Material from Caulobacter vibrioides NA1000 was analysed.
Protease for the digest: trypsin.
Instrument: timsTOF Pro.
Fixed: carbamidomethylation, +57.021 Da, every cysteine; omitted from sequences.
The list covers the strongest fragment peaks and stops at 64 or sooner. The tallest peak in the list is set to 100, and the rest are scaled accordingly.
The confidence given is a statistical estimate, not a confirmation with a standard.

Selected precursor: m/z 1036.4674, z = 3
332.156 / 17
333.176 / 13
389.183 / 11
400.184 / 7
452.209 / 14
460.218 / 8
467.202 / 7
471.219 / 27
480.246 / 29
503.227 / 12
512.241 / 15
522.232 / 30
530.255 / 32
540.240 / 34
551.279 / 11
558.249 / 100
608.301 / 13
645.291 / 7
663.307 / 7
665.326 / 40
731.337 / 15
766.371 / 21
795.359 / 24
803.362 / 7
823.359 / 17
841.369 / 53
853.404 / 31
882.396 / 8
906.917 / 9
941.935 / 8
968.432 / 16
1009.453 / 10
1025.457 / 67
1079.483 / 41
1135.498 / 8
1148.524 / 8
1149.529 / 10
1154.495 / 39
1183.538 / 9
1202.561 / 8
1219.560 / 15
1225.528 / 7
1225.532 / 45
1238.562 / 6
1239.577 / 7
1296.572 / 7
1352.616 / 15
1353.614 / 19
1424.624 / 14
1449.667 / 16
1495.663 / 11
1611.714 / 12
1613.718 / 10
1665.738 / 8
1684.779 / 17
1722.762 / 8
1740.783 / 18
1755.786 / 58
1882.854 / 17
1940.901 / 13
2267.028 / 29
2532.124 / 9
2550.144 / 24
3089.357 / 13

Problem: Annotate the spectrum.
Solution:
333.176 y3
389.183 int PYAG
400.184 b5
460.218 int PYAGA
471.219 b6
480.246 y4
530.255 a7
540.240 b7-H2O
551.279 y5
558.249 b7
608.301 y6
665.326 y7
766.371 y8
823.359 b10-H2O
841.369 b10
853.404 y9
968.432 y10
1009.453 b12
1025.457 y11
1149.529 b14-H2O
1154.495 y12
1225.532 y13
1238.562 b15
1296.572 y14
1352.616 b16
1353.614 b16 13C
1424.624 y16
1449.667 b17
1495.663 y17
1665.738 b19-H2O
1722.762 b20-H2O
1740.783 b20
1755.786 y19
1882.854 b22
2267.028 y25
2532.124 y28-H2O
2550.144 y28

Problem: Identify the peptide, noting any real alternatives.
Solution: GSTGPASPDAPAASANPYAGAAAEGDSTGGAFDAK
Match confidence: almost certain